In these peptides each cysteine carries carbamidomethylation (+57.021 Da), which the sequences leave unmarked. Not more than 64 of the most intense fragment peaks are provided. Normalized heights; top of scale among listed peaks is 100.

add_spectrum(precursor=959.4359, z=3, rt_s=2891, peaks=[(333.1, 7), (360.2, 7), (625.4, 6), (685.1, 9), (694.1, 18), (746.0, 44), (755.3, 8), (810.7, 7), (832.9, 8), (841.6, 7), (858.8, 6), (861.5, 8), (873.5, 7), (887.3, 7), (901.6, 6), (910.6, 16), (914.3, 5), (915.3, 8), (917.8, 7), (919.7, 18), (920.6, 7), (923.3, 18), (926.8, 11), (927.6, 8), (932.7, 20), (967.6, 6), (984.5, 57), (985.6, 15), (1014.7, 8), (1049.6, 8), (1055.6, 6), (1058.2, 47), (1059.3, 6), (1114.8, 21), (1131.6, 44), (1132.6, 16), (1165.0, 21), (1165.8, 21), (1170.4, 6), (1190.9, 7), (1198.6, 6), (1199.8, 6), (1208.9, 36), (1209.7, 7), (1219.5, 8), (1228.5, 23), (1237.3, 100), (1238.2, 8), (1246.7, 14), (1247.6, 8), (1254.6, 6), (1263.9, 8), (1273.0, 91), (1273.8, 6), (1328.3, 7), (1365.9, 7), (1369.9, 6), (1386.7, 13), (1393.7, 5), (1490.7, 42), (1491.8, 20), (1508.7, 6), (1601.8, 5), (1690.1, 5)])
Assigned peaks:
* 984.5 = y9
* 1131.6 = y10 +F
* 1246.7 = y11 +D
* 1393.7 = y12 +F
* 1490.7 = y13 +P
* 746.0 = y13++
* 1014.7 = y18++
* 1058.2 = y19++ +S
* 1114.8 = y20++ +I
* 1165.0 = y21++ +T
* 1237.3 = y23++ +GS
* 1273.0 = y24++ +A
* 910.6 = y26+++ +GQ
* 333.1 = b3 +M[Oxidation]GQ
* 1386.7 = b14
* 694.1 = b14++
* 873.5 = b17++ +PFD
* 1601.8 = y14-NH3
* 1263.9 = y24-H2O++
* 685.1 = b14-H2O++
* 1208.9 = y22++ or b23++
* 985.6 = y9 isotope
* 1132.6 = y10 isotope
* 1247.6 = y11 isotope
* 1491.8 = y13 isotope
Peptide call: M[Oxidation]GQAGSTISNSHAQPFDFPDD[Dehydrated]SQNAKK [0.35]; else M[Oxidation]GQAGSTISNSHAQPFDFPD[Dehydrated]DSQNAKK [0.25]; else M[Oxidation]GQAGSTISNSHAQPFDFPDDS[Dehydrated]QNAKK [0.20]
Source protein: Gap junction alpha-1 protein (Gja1, P23242) | Taxon: Mus musculus | Neutral mass: 2875.286 Da

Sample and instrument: Organisms in this study: Mus musculus and Rattus norvegicus. Sample conditions: material: brain membrane fraction; treatment: affinity purification with anti-NXPH3; method: Orbitrap Elite, CID top10. Proteolysis was carried out with trypsin. Note that fragmentation was by CID. Expect fragment mass errors of up to 0.5 m/z.